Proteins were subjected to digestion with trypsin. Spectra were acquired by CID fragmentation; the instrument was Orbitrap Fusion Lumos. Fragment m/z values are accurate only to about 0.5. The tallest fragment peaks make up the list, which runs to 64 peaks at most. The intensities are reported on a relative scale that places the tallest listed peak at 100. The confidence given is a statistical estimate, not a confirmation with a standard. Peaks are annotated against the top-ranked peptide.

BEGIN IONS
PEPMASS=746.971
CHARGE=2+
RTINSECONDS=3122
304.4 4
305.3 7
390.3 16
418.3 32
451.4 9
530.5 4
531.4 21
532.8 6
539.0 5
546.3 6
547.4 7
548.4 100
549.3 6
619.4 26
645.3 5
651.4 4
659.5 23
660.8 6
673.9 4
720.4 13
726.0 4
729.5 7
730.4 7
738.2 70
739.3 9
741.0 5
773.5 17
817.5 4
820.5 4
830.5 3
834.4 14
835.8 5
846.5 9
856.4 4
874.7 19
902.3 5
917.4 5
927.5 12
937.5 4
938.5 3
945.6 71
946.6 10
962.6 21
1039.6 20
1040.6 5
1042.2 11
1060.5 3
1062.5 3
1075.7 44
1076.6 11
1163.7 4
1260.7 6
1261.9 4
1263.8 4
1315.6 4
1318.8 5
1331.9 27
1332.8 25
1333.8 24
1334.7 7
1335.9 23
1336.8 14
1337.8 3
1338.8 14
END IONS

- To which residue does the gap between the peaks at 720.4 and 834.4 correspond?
  gap=114.0; residue=asparagine (N); residue mass=114.0

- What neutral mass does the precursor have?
  It comes to 1491.927 Da, via (m/z − 1.00728) × 2.

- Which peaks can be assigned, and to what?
  390.3 = a(1), 418.3 = b(1), 451.4 = y(1), 531.4 = b(2), 548.4 = y(2), 549.3 = y(2) isotope, 619.4 = y(3), 659.5 = b(3), 720.4 = y(4), 738.2 = parent-18(2+), 773.5 = b(4), 817.5 = y(5)-17, 834.4 = y(5), 846.5 = a(5), 856.4 = b(5)-18, 927.5 = b(6)-18, 945.6 = b(6), 946.6 = b(6) isotope, 962.6 = y(6), 1075.7 = y(7), 1076.6 = y(7) isotope

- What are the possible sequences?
  (+304.21)-ILQNTAPK(+304.21)
Match probability: 99%
Other contenders: none in contention

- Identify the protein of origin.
  ALK tyrosine kinase receptor (ALK, Q9UM73), residues 644 to 651.

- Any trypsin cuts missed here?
  Zero.

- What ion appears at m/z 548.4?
  m/z 548.4 is identified as y(2), representing the last 2 residues (PK), charge 1+.